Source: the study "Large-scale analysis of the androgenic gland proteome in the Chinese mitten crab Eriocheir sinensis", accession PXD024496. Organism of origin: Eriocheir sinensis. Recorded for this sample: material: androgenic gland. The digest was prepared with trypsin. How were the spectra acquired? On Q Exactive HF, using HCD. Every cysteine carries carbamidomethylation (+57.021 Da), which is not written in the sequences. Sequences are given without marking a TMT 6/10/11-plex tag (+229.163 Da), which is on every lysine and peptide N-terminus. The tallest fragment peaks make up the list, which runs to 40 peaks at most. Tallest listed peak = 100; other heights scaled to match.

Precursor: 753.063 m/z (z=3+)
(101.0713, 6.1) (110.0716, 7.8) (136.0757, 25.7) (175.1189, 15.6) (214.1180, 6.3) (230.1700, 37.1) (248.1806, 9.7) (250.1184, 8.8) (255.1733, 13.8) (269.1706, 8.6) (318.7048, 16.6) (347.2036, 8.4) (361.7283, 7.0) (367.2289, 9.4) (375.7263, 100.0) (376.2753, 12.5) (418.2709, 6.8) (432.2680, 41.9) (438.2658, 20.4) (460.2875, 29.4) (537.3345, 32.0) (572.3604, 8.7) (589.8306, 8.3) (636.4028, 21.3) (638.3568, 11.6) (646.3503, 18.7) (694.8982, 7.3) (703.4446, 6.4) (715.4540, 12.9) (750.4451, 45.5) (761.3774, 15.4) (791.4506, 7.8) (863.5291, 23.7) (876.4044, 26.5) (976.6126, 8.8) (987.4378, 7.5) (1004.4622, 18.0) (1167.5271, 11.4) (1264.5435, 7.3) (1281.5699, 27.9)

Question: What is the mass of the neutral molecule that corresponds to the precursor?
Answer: Evaluating 3 × (m/z − 1.00728) gives 2256.167 Da.

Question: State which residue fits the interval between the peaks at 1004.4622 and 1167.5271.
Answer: The residue matching the gap of 163.0649 is tyrosine (Y), residue mass 163.0633.

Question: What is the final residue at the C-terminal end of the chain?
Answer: Arginine, i.e. R.

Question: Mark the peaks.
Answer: {"175.1189": "y1 +R", "347.2036": "y3 +AT", "460.2875": "y4 +L", "646.3503": "y6 +AD", "761.3774": "y7 +D", "876.4044": "y8 +D", "1004.4622": "y9 +Q", "1167.5271": "y10 +Y", "1281.5699": "y11 +N", "367.2289": "b1 +H", "438.2658": "b2 +A", "537.3345": "b3 +V", "269.1706": "b3^2+", "636.4028": "b4 +V", "318.7048": "b4^2+", "750.4451": "b5 +N", "375.7263": "b5^2+", "863.5291": "b6 +L", "432.2680": "b6^2+", "976.6126": "b7 +I", "987.4378": "y9-NH3", "1264.5435": "y11-NH3", "214.1180": "VN internal", "101.0713": "immonium Q", "110.0716": "immonium H", "136.0757": "immonium Y", "230.1700": "whole tag"}

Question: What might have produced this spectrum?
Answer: HAVVNLINYQDDADLATR
How sure: 0.99

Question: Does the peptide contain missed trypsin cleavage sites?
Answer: The peptide contains none.